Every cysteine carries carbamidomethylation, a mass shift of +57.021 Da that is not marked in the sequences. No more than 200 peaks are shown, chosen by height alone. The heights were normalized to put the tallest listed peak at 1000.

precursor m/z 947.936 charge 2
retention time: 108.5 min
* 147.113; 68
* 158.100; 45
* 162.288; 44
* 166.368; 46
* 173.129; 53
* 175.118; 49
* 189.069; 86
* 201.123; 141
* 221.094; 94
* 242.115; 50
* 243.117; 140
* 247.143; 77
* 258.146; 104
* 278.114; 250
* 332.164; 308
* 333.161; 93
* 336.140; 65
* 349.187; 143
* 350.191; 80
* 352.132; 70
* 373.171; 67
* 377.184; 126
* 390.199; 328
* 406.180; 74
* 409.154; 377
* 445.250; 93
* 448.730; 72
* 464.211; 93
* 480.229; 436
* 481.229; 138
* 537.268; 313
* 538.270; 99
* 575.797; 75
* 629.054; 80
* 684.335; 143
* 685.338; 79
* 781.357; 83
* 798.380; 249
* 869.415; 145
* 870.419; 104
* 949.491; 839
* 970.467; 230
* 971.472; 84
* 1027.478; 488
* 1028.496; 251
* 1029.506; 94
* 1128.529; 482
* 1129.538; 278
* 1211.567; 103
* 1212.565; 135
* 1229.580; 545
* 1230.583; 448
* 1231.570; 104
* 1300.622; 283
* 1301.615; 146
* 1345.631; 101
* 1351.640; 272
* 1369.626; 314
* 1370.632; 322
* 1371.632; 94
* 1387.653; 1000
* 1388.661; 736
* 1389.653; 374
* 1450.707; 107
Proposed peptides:
1. MGYGVSATTGTANFFNEK: high
Mods: none | Formula: C83H123N21O28S | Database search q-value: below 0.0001 | Protein: Carbamoyl-phosphate synthase (carB, Q6MPJ5) | Species: Bdellovibrio bacteriovorus | Measured neutral mass: 1893.857 Da | Residues whose order the peaks leave open: M1-G2, N16-E17
Ion assignments:
| m/z | ion |
|---|---|
| 1387.653 | y13+ |
| 1388.661 | y13+ isotope |
| 1229.580 | y11+ |
| 1027.478 | y9+ |
| 1128.529 | y10+ |
| 1230.583 | y11+ isotope |
| 409.154 | b4+ |
| 1389.653 | y13+ 2nd isotope |
| 390.199 | y3+ |
| 1370.632 | y13-NH3+ |
| 1369.626 | y13-H2O+ |
| 537.268 | y4+ |
| 1300.622 | y12+ |
| 1129.538 | y10+ isotope |
| 278.114 | int. GYG |
| 798.380 | y6+ |
| 970.467 | y8+ |
| 1301.615 | y12+ isotope |
| 869.415 | y7+ |
| 684.335 | y5+ |
| 1212.565 | y11-NH3+ |
| 377.184 | int. GYGV |
| 258.146 | y2-H2O+ |
| 870.419 | y7+ isotope |
| 1211.567 | y11-H2O+ |
| 538.270 | y4+ isotope |
| 1371.632 | y13-NH3+ isotope |
| 221.094 | int. GY |
| 189.069 | b2+ |
| 971.472 | y8+ isotope |
| 781.357 | y6-NH3+ |
| 685.338 | y5+ isotope |
| 352.132 | b3+ |
| 147.113 | y1+ |
| 373.171 | y3-NH3+ |

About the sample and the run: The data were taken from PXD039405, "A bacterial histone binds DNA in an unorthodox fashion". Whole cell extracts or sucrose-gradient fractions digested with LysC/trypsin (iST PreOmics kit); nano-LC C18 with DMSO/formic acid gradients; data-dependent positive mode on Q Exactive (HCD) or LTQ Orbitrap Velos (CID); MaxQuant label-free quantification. Sample details: organism: Bdellovibrio bacteriovorus; material: cells; extract: whole cell extract; method: Q Exactive, HCD, 120 min gradient. Proteins were cut into peptides with trypsin. MS2 fragmentation method: HCD.